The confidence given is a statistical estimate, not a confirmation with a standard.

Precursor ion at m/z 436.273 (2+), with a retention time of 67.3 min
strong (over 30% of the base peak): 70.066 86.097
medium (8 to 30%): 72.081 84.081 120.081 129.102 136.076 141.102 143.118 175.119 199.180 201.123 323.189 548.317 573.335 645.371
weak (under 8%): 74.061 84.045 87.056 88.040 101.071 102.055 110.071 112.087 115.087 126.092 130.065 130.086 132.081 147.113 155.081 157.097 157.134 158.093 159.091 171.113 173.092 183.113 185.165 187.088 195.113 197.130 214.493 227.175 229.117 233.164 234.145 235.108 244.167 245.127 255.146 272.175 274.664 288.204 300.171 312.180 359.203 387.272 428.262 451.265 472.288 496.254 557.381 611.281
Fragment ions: immonium P (70.066) | immonium L/I (86.097) | immonium R-NH3 (112.087) | immonium Y (136.076) | y1-NH3 (158.093) | y1 (175.119) | int PP (195.113) | a2 (199.180) | b2 (227.175) | y4(2+) (274.664) | y2 (288.204) | y5(2+) (323.189) | y3 (451.265) | y4 (548.317) | y5 (645.371)
Peptide: LLPPYIR [probable]
Mods: none | Elemental formula: C43H70N10O9 | Monoisotopic mass: 870.5327 Da | Matched intensity: 54% | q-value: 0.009 | Protein match: Nicotinamide phosphoribosyltransferase (PANT1444_LOCUS10759, A0A7S0HLN1) | Residues: 353-359 | Residues whose order the peaks leave open: none

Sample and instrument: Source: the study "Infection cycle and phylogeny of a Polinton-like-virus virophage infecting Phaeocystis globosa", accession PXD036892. Recorded for this sample: method: Q Exactive HF. Digestion protease: trypsin. MS2 fragmentation method: HCD.